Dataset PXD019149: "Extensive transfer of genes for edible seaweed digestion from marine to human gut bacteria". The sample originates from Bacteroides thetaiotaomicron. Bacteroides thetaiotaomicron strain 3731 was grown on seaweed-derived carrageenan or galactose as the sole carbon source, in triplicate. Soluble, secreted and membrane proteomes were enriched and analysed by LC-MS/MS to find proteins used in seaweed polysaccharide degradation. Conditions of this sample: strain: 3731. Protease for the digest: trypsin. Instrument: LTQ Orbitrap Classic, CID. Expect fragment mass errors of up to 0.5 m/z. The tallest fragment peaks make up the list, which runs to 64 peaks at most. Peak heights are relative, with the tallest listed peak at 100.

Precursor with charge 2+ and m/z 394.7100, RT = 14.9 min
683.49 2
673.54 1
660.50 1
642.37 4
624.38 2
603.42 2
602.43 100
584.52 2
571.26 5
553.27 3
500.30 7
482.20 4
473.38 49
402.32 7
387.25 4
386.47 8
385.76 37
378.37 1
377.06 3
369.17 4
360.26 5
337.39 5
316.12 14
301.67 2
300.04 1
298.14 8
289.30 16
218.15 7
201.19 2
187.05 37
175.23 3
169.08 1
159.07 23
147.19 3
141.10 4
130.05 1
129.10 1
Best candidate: DAEALAAK
Confidence in the match: 99%
Runners-up: none
Elemental formula: C33H57N9O13
Calculated mass: 787.4076 Da
Error: -2.7 ppm
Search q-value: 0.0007
Organism: Bacteroides thetaiotaomicron
Precursor neutral mass: 787.405 Da
Stretches of unproven order: none
Peak assignments:
y1+ 147.19
a2+ 159.07
b2-H2O+ 169.08
b2+ 187.05
y2+ 218.15
y3+ 289.30
b3-H2O+ 298.14
b3+ 316.12
y7++ 337.39
b4-H2O+ 369.17
prec-H2O++ 385.76
b4+ 387.25
y4+ 402.32
y5+ 473.38
b5-H2O+ 482.20
b5+ 500.30
b6-H2O+ 553.27
b6+ 571.26
y6+ 602.43
y6+ 13C 603.42
b7-H2O+ 624.38
b7+ 642.37